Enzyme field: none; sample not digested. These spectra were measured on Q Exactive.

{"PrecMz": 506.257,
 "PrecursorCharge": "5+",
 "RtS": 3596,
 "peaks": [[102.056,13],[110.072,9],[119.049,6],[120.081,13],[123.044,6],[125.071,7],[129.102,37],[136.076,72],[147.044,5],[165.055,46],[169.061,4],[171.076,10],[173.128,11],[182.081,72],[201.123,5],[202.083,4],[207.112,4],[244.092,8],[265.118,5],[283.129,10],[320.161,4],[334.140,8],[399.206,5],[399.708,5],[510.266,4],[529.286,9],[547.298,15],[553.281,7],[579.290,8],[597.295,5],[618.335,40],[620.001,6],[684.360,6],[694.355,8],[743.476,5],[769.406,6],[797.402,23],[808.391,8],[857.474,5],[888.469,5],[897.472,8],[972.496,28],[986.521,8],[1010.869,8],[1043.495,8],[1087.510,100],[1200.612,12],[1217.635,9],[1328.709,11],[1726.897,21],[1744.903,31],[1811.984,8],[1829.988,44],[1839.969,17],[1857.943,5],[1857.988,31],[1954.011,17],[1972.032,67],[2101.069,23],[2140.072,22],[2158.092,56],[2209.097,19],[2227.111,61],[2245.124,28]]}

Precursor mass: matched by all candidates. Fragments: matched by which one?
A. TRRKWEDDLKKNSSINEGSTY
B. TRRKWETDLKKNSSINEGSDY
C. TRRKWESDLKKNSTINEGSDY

A, namely TRRKWEDDLKKNSSINEGSTY.

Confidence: 0.99
Peak assignments: y1 182.081; y2 283.129; b6 857.474; b7 972.496; b9 1200.612; b10 1328.709; b14 1744.903; b15 1857.988; b15(3+) 620.001; b16 1972.032; b16(2+) 986.521; b17 2101.069; b18 2158.092; b19 2245.124; y2-18 265.118; b14-18 1726.897; b15-18 1839.969; b16-18 1954.011; b18-18 2140.072; b19-18 2227.111; a15 1829.988; int SI-28 173.128; int SI 201.123; int NS 202.083; int NE 244.092; imm(E) 102.056; imm(Y) 136.076